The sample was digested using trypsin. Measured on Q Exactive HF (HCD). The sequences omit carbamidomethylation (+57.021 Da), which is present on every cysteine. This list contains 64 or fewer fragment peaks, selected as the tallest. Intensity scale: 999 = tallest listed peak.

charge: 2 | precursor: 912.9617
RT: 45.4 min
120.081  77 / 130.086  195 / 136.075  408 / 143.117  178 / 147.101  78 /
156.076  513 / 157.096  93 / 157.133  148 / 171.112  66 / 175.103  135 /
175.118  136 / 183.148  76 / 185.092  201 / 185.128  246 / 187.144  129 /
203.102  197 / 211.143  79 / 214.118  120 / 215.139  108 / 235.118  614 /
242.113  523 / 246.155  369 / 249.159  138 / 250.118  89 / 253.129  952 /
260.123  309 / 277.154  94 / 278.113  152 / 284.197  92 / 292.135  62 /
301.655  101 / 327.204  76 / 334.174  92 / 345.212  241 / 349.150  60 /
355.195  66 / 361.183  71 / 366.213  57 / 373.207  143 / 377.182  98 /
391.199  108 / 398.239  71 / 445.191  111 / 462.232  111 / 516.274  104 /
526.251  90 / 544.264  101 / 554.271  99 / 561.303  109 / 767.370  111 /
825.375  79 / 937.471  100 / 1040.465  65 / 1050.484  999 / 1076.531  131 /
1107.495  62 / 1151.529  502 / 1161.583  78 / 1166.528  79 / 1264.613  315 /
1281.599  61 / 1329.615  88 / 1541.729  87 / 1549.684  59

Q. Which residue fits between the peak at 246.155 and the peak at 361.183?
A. They sit 115.028 apart, and that matches aspartate (D) (residue mass 115.027).

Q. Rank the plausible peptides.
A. ALVNYLTPQSTFEDAR [near certain]

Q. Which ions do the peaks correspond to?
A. imm. F (120.081), imm. Y (136.075), a2 (157.133), y1 (175.118), b2 (185.128), y2 (246.155), b3 (284.197), int LVN (327.204), y3 (361.183), int VNY (377.182), int NYL (391.199), b4 (398.239), b5 (561.303), y7 (825.375), y9 (1050.484), y10 (1151.529), y11 (1264.613), y13 (1541.729)

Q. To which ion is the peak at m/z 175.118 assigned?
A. The ion y1 gives the peak at m/z 175.118; it corresponds to the last residue (R), charge 1+.

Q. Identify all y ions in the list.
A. y1, y2, y3, y7, y9, y10, y11 and y13.